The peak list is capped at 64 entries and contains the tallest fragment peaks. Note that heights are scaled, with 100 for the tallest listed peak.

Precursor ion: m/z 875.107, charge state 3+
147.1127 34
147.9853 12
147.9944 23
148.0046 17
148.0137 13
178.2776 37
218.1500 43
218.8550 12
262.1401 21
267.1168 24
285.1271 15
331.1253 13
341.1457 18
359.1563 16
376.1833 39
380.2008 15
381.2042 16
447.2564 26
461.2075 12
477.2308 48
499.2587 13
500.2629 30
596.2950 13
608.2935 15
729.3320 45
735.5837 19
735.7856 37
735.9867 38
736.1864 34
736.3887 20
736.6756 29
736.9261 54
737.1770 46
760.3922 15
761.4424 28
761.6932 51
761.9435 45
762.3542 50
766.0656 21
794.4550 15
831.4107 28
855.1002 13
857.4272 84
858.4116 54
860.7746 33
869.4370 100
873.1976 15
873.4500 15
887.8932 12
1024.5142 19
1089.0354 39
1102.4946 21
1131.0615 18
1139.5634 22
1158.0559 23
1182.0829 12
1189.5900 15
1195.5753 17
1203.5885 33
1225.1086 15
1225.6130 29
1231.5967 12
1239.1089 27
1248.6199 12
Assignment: none found

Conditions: Species listed for the study: Homo sapiens and Mus musculus. Experimental condition: genotype: JMJD5 catalytically dead mutant. Digest: trypsin. Measured on Orbitrap Fusion Lumos (HCD).